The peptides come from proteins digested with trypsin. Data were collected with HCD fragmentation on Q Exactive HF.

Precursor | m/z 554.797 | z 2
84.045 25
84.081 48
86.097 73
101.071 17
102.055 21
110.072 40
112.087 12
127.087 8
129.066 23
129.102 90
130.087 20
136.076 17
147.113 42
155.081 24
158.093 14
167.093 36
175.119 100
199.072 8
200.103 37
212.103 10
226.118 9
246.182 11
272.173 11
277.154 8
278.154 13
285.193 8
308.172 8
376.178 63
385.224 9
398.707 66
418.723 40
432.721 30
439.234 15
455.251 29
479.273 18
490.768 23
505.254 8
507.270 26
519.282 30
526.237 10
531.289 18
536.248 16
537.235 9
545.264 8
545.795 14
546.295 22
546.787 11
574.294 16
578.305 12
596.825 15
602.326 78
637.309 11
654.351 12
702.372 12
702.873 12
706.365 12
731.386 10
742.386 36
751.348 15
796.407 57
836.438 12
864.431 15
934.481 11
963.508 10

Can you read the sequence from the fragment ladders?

The precursor ion at m/z 554.797 carries charge 2+, so its neutral mass is 1107.579 Da.

y ions, from the C-terminus, starting at water plus a proton (19.018):
y1 175.119: +156.101 = R
y? 531.289: +356.170 = unidentified residues
y? 602.326: +71.037 = A
y? 796.407: +194.081 = H(+57.02)
Spacing between the final y ion and MH+: 312.18 = unidentified residues

b series | from N-terminus | start H+ (1.007):
b? 129.066: +128.059 = tentatively Q, or A + G, order unknown
b? 200.103: +71.037 = A
b? 507.270: +307.167 = unidentified residues
b? 578.305: +71.035 = A
b? 706.365: +128.060 = Q
b? 934.481: +228.116 = tentatively D + L/I, or E + V, order unknown
Delta mass, final b ion to full peptide (MH+ minus water): 156.10 = R

Across the two ladders, b 200.103 to the complement of y 796.407: 113.08 = L/I

Reading, N- to C-terminus: [128.059 Da]ALH(cam)AQ[228.116 Da]R (unresolved stretches are given as masses). Mass does not tell L from I, so L stands for either.

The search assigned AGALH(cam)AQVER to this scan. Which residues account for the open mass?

Gap 128.059 -> AG (128.059)
Gap 228.116 -> VE (228.111)
Calculated mass 1107.579 Da; observed 1107.579 Da.

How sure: 0.90
Fragment ions:
- immonium E-H2O, 84.05
- immonium L/I, 86.10
- a2, 101.07
- immonium E, 102.06
- immonium H, 110.07
- immonium R-NH3, 112.09
- b2, 129.07
- y1-NH3, 158.09
- y1, 175.12
- b3, 200.10
- int(LH(cam)), 308.17
- y3-H2O, 385.22
- y6^2, 398.71
- y7^2, 455.25
- a5, 479.27
- y8^2, 490.77
- b5, 507.27
- y9^2, 519.28
- y4, 531.29
- precursor-H2O^2, 545.80
- b6, 578.31
- y5, 602.33
- b7, 706.37
- y6, 796.41
- b9, 934.48
- y8-NH3, 963.51